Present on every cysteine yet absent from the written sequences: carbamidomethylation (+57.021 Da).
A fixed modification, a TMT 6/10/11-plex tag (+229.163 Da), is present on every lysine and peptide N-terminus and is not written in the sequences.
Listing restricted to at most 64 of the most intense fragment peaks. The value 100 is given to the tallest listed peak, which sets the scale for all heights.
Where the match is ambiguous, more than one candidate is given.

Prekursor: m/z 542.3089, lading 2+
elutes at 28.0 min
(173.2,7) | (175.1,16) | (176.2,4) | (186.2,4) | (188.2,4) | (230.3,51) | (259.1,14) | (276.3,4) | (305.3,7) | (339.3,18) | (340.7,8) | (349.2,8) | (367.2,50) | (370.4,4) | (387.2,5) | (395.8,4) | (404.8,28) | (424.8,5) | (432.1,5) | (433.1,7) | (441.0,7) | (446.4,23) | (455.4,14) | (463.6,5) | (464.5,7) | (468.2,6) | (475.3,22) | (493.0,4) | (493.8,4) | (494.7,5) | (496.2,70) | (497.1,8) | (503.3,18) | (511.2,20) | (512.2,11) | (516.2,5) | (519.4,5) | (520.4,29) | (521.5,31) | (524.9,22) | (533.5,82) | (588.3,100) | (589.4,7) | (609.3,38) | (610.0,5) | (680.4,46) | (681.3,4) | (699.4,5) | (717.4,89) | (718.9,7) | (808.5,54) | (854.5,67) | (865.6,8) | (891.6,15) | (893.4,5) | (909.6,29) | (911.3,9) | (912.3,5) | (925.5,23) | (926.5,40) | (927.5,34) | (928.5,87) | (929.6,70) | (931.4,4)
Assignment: HELAQTR
Confidence in the match: 0.99
Modifications: only the fixed ones | Elemental formula: C43[13C]4H79N14[15N]O14 | Monoisotopic mass: 1082.6035 Da | Precursor mass error: -0.3 ppm | Matched intensity: 51% | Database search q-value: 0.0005 | From protein: TRAF-type domain-containing protein (PAPYR_12042, A0ABQ8U582) | Organism: Paratrimastix pyriformis | Order taken from the database: none
Explained peaks:
ion	m/z
y1+	175.1
y2-NH3+	259.1
y2+	276.3
a1+	339.3
b1+	367.2
y3-NH3+	387.2
b5++	404.8
b6++	455.4
a2+	468.2
y4+	475.3
b2+	496.2
b2+ isotope	497.1
p-H2O++	533.5
y5+	588.3
y5+ isotope	589.4
b3+	609.3
b4+	680.4
b4+ isotope	681.3
y6-H2O+	699.4
y6+	717.4
b5+	808.5
b6+	909.6

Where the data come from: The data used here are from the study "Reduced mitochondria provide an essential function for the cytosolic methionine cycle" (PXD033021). Derived from Paratrimastix pyriformis. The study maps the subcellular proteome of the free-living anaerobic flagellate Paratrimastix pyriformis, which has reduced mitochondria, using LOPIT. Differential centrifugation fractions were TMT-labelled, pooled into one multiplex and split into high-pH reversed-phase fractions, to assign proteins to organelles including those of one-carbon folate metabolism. Conditions of this sample: material: cells; tmt channels: differential centrifugation subcellular fractions (LOPIT). The digestion used trypsin. Data were collected with CID fragmentation on Orbitrap Fusion. MS2 resolution: low (0.5 m/z tolerance).